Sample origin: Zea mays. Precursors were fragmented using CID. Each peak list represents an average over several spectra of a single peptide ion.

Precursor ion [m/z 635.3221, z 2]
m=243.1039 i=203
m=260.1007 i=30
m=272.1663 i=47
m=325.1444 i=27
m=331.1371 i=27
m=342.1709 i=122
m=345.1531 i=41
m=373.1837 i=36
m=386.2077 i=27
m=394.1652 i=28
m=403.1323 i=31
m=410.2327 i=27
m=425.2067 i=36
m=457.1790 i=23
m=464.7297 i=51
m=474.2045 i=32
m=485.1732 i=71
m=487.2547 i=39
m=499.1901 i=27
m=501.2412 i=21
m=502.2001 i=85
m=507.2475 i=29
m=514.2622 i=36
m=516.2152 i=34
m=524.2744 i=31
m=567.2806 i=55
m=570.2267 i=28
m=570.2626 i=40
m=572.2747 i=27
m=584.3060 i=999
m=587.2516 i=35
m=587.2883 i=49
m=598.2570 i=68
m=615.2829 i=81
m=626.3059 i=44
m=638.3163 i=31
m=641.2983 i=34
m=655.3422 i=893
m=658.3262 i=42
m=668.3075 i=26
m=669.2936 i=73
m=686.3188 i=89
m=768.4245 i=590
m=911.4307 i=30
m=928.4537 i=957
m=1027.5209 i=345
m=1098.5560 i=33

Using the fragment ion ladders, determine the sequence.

Precursor m/z 635.3221 at 2+ works out to 1268.630 Da neutral mass.

The y ions, taken from the C-terminus, build up from water plus a proton (19.018):
y2 272.1663: +253.1485 = a gap that may be P + R (this step gives no order)
y3 386.2077: +114.0414 = N
y4 487.2547: +101.0470 = T
y5 584.3060: +97.0513 = P
y6 655.3422: +71.0362 = A
y7 768.4245: +113.0823 = L/I
y(n) 928.4537: +160.0292 = a gap that may be C + G (this step gives no order)
y(n) 1027.5209: +99.0672 = V
y(n) 1098.5560: +71.0351 = A
Last y ion to MH+: 171.08 = a gap that may be G + N (this step gives no order)

b ions: N-terminus first, starting mass one proton (1.007):
b(n) 243.1039: +242.0966 = a gap that may be N + Q (this step gives no order)
b(n) 342.1709: +99.0670 = V
b(n) 502.2001: +160.0292 = a gap that may be C + G (this step gives no order)
b(n) 615.2829: +113.0828 = L/I
b(n) 686.3188: +71.0359 = A

Reading, N- to C-terminus: <gap 171.08>AV<gap 160.0292>LAPTN<gap 253.1485> (unresolved stretches are given as masses). I and L are not distinguished.

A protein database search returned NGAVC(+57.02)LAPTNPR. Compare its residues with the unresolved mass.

The gap of 171.08 is NG, calculated 171.064.
The gap of 160.0292 is C(+57.02), calculated 160.031.
The gap of 253.1485 is PR, calculated 253.154.
Calculated mass 1268.630 Da; observed 1268.630 Da.

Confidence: high, 99%
Fragment ions: 272.1663 (y2), 386.2077 (y3), 487.2547 (y4), 584.3060 (y5), 655.3422 (y6), 768.4245 (y7), 928.4537 (y8), 464.7297 (y8++), 1027.5209 (y9), 514.2622 (y9++), 1098.5560 (y10), 243.1039 (b3), 342.1709 (b4), 502.2001 (b5), 615.2829 (b6), 686.3188 (b7), 567.2806 (y5-NH3), 638.3163 (y6-NH3), 911.4307 (y8-NH3), 325.1444 (b4-NH3), 485.1732 (b5-NH3), 598.2570 (b6-NH3), 668.3075 (b7-H2O), 669.2936 (b7-NH3), 474.2045 (a5), 587.2883 (a6), 658.3262 (a7), 626.3059 (prec-H2O++), 260.1007 (internal-VC(+57.02)), 331.1371 (internal-AVC(+57.02)), 345.1531 (internal-C(+57.02)LA), 373.1837 (internal-VC(+57.02)L)